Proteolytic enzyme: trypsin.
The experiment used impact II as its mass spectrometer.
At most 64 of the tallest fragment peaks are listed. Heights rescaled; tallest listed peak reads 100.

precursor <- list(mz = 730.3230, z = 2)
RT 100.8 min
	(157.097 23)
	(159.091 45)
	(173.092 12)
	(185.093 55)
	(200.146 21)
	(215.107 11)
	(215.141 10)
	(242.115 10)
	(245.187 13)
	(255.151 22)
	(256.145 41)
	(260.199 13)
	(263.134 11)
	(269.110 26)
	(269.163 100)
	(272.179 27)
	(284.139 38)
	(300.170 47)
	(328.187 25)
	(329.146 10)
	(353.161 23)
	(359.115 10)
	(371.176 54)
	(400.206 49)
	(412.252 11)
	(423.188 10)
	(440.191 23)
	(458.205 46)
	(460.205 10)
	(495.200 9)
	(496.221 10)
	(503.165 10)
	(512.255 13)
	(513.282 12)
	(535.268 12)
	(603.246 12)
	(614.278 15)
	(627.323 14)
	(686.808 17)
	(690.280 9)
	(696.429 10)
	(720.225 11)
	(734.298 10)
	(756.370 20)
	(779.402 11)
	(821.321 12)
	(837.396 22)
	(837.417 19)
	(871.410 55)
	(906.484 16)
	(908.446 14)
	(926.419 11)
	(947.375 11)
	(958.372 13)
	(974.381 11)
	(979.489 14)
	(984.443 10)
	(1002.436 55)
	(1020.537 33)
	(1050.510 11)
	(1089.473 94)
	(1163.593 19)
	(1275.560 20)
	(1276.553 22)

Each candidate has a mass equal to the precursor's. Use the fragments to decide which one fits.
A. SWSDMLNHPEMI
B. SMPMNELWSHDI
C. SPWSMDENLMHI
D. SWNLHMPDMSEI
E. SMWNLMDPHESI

Pick C, SPWSMDENLMHI.

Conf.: very strong
Peaks accounted for:
a2: 157.097
imm(W): 159.091
b2: 185.093
int(PW-CO): 256.145
int(MH): 269.110
y2: 269.163
int(PW): 284.139
b3-H2O: 353.161
b3: 371.176
y3: 400.206
b4-H2O: 440.191
b4: 458.205
y4: 513.282
y5: 627.323
y11++: 686.808
y6: 756.370
y7: 871.410
b8: 947.375
y8-H2O: 984.443
y8: 1002.436
y9: 1089.473
y10: 1275.560
y10 isotope: 1276.553